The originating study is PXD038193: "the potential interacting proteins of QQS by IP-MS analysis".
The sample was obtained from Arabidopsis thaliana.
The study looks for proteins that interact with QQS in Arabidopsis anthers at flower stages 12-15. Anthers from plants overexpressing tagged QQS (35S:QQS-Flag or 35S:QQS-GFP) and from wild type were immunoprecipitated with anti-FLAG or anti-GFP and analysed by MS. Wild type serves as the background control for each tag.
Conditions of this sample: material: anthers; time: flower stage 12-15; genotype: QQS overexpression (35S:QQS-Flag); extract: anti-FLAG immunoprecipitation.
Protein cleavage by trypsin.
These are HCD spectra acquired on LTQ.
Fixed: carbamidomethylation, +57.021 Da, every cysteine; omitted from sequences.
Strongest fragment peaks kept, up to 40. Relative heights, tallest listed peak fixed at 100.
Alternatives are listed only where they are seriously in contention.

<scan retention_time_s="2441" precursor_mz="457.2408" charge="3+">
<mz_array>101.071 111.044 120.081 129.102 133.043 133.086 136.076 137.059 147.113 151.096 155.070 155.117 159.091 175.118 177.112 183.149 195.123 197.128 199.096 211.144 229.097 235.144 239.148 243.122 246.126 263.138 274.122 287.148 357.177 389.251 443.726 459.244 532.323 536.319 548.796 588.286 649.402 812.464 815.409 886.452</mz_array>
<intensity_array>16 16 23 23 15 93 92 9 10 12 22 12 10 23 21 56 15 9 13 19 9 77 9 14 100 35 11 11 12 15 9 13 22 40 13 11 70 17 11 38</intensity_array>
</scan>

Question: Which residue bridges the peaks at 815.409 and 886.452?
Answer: The observed gap, 71.043, agrees with the residue mass of alanine (A), 71.037.

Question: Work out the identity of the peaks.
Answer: [(175.118, "y1"), (459.244, "y3"), (588.286, "y4"), (815.409, "y6"), (886.452, "y7"), (443.726, "y7^2"), (548.796, "y9^2"), (274.122, "b2"), (133.043, "a1"), (246.126, "a2"), (357.177, "internal-NIE"), (120.081, "imm(F)")]

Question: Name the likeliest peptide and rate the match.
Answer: {"CLPIANIEHFR": "secure"}

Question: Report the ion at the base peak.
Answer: m/z 246.126 is a2: the first 2 residues (CL), charge 1+, minus CO.

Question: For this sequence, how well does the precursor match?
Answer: Theoretical m/z = 457.2397, thus error = +2.4 ppm.

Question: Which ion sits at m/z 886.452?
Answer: mz=886.452; ion=y7; description=the last 7 residues (ANIEHFR), charge 1+

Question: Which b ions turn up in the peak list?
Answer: b2.